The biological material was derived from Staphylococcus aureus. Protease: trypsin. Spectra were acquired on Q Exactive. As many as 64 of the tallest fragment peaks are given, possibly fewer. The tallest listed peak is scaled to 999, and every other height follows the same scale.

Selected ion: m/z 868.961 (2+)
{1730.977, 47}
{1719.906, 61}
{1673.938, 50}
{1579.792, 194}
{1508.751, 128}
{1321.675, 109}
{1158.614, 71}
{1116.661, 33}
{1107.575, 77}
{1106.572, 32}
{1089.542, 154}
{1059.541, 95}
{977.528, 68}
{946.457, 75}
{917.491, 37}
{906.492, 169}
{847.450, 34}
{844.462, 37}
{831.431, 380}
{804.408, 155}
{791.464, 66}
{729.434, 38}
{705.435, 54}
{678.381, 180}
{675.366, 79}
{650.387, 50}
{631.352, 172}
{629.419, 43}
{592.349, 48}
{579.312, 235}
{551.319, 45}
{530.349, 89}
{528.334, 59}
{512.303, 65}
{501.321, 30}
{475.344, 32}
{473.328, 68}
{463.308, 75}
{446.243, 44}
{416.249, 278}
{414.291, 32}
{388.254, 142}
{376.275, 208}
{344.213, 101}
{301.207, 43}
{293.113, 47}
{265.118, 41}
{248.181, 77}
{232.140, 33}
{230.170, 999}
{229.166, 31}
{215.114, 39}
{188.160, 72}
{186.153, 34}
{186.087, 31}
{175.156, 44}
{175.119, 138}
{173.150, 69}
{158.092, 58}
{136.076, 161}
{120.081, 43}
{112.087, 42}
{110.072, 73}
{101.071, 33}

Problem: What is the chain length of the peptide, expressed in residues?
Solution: The peptide is 13 residues long.

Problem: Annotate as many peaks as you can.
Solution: whole tag = 230.170; y8 = 831.431; b1 = 416.249; b2 = 579.312; b3 = 678.381; y6 = 631.352; b5 = 906.492; Imm-Y = 136.076; a1 = 388.254; y1 = 175.119; y12 = 1321.675; y10 = 1059.541; y9 = 946.457; y11 = 1158.614; b6 = 977.528; b4 = 791.464; y1-NH3 = 158.092; a3 = 650.387; a2 = 551.319; Imm-R-NH3 = 112.087; y2-NH3 = 215.114; y2 = 232.140; Imm-Q = 101.071; b7 = 1106.572; int(GQ) = 186.087

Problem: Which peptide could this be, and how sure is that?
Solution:
* (tmt)-WYVIDAEGQTLGR - very strong